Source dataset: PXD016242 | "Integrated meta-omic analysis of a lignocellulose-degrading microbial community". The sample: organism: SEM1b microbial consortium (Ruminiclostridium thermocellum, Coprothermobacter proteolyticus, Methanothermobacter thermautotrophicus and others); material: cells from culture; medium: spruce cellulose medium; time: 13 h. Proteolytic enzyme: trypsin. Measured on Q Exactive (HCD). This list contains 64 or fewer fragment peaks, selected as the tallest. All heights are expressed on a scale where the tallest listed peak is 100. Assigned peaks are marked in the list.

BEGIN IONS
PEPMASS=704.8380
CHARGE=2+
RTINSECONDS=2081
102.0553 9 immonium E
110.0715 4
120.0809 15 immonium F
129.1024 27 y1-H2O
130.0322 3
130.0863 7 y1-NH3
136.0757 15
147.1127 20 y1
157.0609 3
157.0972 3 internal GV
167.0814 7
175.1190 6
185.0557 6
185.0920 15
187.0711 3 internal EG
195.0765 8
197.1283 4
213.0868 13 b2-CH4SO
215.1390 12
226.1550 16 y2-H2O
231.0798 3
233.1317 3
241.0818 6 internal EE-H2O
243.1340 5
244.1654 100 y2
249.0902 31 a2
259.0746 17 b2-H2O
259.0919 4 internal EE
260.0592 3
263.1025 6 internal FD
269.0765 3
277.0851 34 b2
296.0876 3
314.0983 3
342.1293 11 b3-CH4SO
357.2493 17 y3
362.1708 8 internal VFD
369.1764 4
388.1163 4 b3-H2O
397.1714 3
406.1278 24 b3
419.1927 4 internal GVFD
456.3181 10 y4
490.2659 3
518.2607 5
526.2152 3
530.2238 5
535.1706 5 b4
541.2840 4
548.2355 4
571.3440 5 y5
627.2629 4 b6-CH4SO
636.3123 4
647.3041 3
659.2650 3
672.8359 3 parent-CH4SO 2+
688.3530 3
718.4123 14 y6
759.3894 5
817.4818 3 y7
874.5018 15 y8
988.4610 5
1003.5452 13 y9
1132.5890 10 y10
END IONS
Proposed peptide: M[+15.9949]EEEGVFDVLPK, 99%
Chemical formula: C62H97N13O22S
Precursor mass error: +1.6 ppm
Explained intensity: 74%
Bond coverage: 10 of 11
Protein: Small ribosomal subunit protein uS2 (rpsB, A3DE59)
Residues: 120-131
Precursor neutral mass: 1407.661 Da